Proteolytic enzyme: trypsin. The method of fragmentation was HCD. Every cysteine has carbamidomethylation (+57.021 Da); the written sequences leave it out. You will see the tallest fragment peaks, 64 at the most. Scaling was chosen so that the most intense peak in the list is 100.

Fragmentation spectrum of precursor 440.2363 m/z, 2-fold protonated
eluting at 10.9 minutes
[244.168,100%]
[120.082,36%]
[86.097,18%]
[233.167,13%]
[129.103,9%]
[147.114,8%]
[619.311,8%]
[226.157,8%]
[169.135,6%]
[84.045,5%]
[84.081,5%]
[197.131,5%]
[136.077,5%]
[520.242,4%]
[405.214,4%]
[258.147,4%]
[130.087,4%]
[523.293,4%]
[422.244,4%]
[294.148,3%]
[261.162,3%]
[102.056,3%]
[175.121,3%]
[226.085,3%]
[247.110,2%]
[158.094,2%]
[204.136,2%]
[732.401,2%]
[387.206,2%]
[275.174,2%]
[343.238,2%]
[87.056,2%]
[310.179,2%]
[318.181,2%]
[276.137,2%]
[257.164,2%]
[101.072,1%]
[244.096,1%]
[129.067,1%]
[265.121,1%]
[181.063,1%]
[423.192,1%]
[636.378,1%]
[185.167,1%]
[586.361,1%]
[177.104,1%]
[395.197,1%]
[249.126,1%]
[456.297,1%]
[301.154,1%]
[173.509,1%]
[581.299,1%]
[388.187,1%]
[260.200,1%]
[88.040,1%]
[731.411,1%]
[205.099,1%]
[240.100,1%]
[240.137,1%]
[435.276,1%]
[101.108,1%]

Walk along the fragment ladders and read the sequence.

Taking the precursor at m/z 440.2363 with its charge of 2+, we get a neutral mass of 878.458 Da.

y ladder as read from the C-terminus, with water plus a proton (19.018) as the base:
y1 147.114: +128.096 = K
y2 204.136: +57.022 = G
y3 318.181: +114.045 = N
y4 405.214: +87.033 = S
y5 520.242: +115.028 = D
y6 619.311: +99.069 = V
y7 732.401: +113.090 = L/I
MH+ minus the last y ion: 147.06 = F

Match: FLVDSNGK, calculated mass 878.450 Da. Telling L from I takes more than these masses.

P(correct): 99%
Assignments:
* 147.114 = y1 +K
* 204.136 = y2 +G
* 318.181 = y3 +N
* 405.214 = y4 +S
* 520.242 = y5 +D
* 619.311 = y6 +V
* 732.401 = y7 +L
* 261.162 = b2 +FL
* 129.103 = y1-H2O
* 130.087 = y1-NH3
* 301.154 = y3-NH3
* 387.206 = y4-H2O
* 388.187 = y4-NH3
* 233.167 = a2
* 84.081 = immonium K-NH3
* 86.097 = immonium L/I
* 87.056 = immonium N
* 88.040 = immonium D
* 101.108 = immonium K
* 120.082 = immonium F